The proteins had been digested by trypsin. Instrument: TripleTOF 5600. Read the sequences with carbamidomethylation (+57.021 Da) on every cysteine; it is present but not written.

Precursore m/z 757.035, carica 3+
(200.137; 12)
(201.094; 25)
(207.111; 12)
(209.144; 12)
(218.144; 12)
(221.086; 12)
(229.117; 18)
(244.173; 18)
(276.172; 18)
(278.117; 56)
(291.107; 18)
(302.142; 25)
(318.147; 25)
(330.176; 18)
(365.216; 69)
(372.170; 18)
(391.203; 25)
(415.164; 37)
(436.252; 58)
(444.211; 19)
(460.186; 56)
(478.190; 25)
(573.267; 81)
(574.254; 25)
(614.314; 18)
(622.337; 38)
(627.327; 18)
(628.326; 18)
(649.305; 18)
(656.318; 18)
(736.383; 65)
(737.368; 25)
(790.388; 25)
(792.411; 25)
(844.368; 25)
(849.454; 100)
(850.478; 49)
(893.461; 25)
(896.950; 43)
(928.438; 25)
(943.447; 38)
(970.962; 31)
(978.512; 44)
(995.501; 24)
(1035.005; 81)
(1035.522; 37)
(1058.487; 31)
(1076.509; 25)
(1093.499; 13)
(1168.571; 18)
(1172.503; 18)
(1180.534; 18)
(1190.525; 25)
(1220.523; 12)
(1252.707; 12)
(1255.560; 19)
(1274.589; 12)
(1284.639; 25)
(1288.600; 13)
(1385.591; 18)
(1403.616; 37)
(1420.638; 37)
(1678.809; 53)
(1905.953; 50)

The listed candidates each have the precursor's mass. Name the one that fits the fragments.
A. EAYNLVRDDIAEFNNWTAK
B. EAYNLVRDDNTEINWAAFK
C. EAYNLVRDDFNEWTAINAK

B. Series b and y, matched ions: 6 for A, 14 for B and 6 for C.

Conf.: near certain
Assigned peaks:
ion	m/z
y3	365.22
y4	436.25
y5	622.34
y6	736.38
y7	849.45
y8	978.51
y13^2	790.39
y14	1678.81
y16	1905.95
y17^2	1035.01
b4	478.19
b9	1076.51
b10	1190.53
b12	1420.64
y2-H2O	276.17
b4-H2O	460.19
b5-H2O	573.27
b5-NH3	574.25
b8-H2O	943.45
b9-H2O	1058.49
b11-NH3	1274.59
b12-NH3	1403.62